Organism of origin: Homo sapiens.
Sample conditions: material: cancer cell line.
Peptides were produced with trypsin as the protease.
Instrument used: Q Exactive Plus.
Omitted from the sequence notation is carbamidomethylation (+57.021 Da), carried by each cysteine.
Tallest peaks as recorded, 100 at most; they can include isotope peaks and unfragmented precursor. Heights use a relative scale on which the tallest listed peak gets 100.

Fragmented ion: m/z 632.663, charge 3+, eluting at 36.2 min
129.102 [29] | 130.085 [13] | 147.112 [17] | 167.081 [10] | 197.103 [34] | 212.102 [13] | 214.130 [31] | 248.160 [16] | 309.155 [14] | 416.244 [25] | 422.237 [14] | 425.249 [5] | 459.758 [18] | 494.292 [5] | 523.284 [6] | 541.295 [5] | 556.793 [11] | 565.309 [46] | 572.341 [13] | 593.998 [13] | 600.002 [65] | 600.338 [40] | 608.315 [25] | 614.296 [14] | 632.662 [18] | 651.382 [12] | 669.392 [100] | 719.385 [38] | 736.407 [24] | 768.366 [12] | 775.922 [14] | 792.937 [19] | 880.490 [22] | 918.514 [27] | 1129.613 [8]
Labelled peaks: 147.112 [y1] | 248.160 [y2] | 572.341 [y5] | 669.392 [y6] | 880.490 [y8] | 214.130 [b2] | 608.315 [b6] | 736.407 [b7] | 425.249 [b8²⁺] | 614.296 [b11²⁺] | 768.366 [b14²⁺] | 129.102 [y1-H2O] | 130.085 [y1-NH3] | 651.382 [y6-H2O] | 792.937 [y15-H3PO4²⁺] | 197.103 [b2-NH3] | 719.385 [b7-NH3] | 416.244 [b8-H2O²⁺] | 918.514 [b9-H3PO4] | 459.758 [b9-H3PO4²⁺] | 1129.613 [b11-H3PO4] | 565.309 [b11-H3PO4²⁺] | 775.922 [b15-H3PO4²⁺] | 600.002 [prec-H3PO4³⁺] | 632.662 [prec³⁺] | 212.102 [internal PN] | 309.155 [internal PNP] | 422.237 [internal PPNL] | 523.284 [internal PPAEK] | 600.338 [prec-H3PO4³⁺+i]
Rank 1: GRPPAEKLS(ph)PNPPNLTK - firm
Mods: phosphorylation on S9 | Calculated monoisotopic mass: 1894.9666 Da | Share of listed intensity explained: 94% | Cleavages seen: 10 of 16 | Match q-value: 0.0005 | Organism: Homo sapiens | Order not fixed by the main ion series: G1-R2, P3-E6, P10-N11, P13-N14